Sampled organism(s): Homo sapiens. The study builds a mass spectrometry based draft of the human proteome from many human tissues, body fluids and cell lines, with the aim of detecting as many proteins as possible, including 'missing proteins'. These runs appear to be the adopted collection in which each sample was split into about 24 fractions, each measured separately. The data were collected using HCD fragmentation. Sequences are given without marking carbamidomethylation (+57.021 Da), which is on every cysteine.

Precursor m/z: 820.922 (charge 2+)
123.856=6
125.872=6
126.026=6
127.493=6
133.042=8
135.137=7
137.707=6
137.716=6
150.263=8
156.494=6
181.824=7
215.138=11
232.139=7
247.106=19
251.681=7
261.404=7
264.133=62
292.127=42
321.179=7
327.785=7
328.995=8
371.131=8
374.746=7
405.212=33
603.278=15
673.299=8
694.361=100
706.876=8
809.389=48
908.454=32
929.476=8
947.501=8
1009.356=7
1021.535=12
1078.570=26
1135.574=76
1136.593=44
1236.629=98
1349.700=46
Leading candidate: QYLTGGLVDPEVHGR
Estimated probability: 99%
Could also be: -
PTMs: none; Chemical formula: C72H113N21O23; Calculated monoisotopic mass: 1639.8318 Da; Matched intensity: 74%; Cleavages seen: 9 of 14; Observed mass: 1639.829 Da; Residues the ladder does not order: Q1-Y2, P10-H13, G14-R15
Identified fragments:
215.138: int. LT
232.139: y2
264.133: a2
292.127: b2
405.212: b3
603.278: b6-NH3
694.361: y6
809.389: y7
908.454: y8
929.476: b9-H2O
1021.535: y9
1078.570: y10
1135.574: y11
1236.629: y12
1349.700: y13